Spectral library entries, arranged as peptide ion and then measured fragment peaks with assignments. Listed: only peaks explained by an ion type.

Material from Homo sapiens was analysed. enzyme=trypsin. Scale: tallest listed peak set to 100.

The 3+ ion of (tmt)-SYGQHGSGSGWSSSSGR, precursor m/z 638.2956
110.072 100 "imm. H" / 158.093 5 "y(1)-NH3" / 175.119 8 "y(1)" / 195.088 4 "HG internal" / 230.170 5 "tag ion" / 317.202 3 "b(1)" / 452.268 3 "a(2)" / 480.267 4 "b(2)" / 537.286 12 "b(3)" / 580.269 10 "y(6)"
665.344 47 "b(4)" / 766.336 2 "y(7)" / 823.366 4 "y(8)" / 967.423 2 "y(10)" / 1111.473 8 "y(12)"
How sure: secure

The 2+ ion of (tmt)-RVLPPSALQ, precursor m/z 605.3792
147.076 100 "y(1)" / 230.170 91 "tag ion" / 260.158 8 "y(2)" / 386.269 7 "b(1)" / 468.310 9 "b(2)-NH3" / 570.429 27 "a(3)" / 581.396 46 "b(3)-NH3" / 598.423 16 "b(3)" / 879.572 33 "b(6)" / 922.599 49 "a(7)"
950.599 34 "b(7)"
How sure: secure

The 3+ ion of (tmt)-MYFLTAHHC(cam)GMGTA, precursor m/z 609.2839
104.053 9 "imm. M" / 110.072 100 "imm. H" / 120.081 23 "imm. F" / 133.043 2 "imm. C(cam)" / 136.075 16 "imm. Y" / 159.077 7 "GT internal" / 173.092 3 "y(2)-H2O" / 191.102 4 "y(2)" / 218.060 2 "C(cam)G internal" / 230.114 6 "y(3)-H2O"
230.171 19 "tag ion" / 247.130 2 "HH-CO internal" / 275.125 6 "HH internal" / 298.097 7 "HC(cam) internal" / 333.215 4 "a(1)" / 361.211 18 "b(1)" / 524.274 24 "b(2)" / 615.816 2 "b(8)++" / 643.348 9 "a(3)" / 671.341 28 "b(3)"
784.429 10 "b(4)" / 867.459 2 "b(5)-H2O" / 885.468 10 "b(5)" / 938.504 6 "b(6)-H2O" / 956.512 10 "b(6)" / 1093.568 7 "b(7)"
How sure: secure

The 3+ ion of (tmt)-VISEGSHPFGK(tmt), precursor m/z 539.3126
110.072 100 "imm. H" / 120.081 3 "imm. F" / 217.134 13 "PF-CO internal" / 225.098 1 "SH internal" / 230.170 38 "tag ion" / 245.127 2 "PF internal" / 301.243 7 "a(1)" / 329.238 18 "b(1)" / 376.276 12 "y(1)" / 433.299 37 "y(2)"
442.323 9 "b(2)" / 529.354 3 "b(3)" / 580.365 34 "y(3)" / 658.397 10 "b(4)" / 677.419 36 "y(4)" / 715.418 20 "b(5)" / 774.456 16 "a(6)" / 784.438 10 "b(6)-H2O" / 802.454 27 "b(6)"
How sure: secure

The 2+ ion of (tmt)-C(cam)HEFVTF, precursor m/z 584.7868
102.055 45 "imm. E" / 110.071 30 "imm. H" / 120.081 100 "imm. F" / 166.086 28 "y(1)" / 230.170 26 "tag ion" / 267.134 11 "y(2)" / 390.200 31 "b(1)" / 402.186 9 "b(4)++" / 499.261 12 "a(2)" / 527.257 66 "b(2)"
628.299 11 "a(3)" / 656.305 86 "b(3)" / 775.380 15 "a(4)" / 803.372 26 "b(4)"
How sure: secure